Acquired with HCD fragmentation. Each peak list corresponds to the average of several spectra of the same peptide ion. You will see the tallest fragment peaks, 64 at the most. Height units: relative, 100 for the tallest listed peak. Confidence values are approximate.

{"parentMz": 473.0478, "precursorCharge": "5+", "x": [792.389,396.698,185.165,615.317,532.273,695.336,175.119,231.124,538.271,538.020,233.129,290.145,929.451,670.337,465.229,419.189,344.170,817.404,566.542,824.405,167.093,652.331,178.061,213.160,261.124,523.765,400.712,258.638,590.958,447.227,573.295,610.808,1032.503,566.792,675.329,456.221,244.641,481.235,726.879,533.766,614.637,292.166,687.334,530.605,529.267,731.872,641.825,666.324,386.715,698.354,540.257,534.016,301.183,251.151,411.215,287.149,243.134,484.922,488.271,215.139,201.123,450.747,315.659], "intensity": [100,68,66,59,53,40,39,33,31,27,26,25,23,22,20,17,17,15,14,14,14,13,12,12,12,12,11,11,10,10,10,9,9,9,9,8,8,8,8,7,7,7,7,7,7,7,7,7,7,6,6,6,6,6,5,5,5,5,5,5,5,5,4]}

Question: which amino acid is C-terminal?
The residue is arginine (R).

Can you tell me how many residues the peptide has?
The peptide is 20 residues long.

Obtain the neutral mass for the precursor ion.
2360.203 Da, obtained as 5 × (m/z − 1.00728).

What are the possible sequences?
VIGHLAHGNLEYKHPYLEDR
Estimated probability: 99%

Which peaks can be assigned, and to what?
175.119 -> y1; 185.165 -> a2; 213.160 -> b2; 215.139 -> int. LE-CO; 233.129 -> int. PY-CO; 243.134 -> int. LE; 251.151 -> int. HL; 261.124 -> int. PY; 290.145 -> y2; 292.166 -> int. YK; 396.698 -> y6++; 419.189 -> y3; 456.221 -> y7-H2O++; 465.229 -> y7++; 532.273 -> y4; 590.958 -> y14+++; 610.808 -> y9++; 614.637 -> y15+++; 652.331 -> y16+++; 666.324 -> y10-H2O++; 675.329 -> y10++; 695.336 -> y5; 731.872 -> y11++; 792.389 -> y6; 817.404 -> y13++; 929.451 -> y7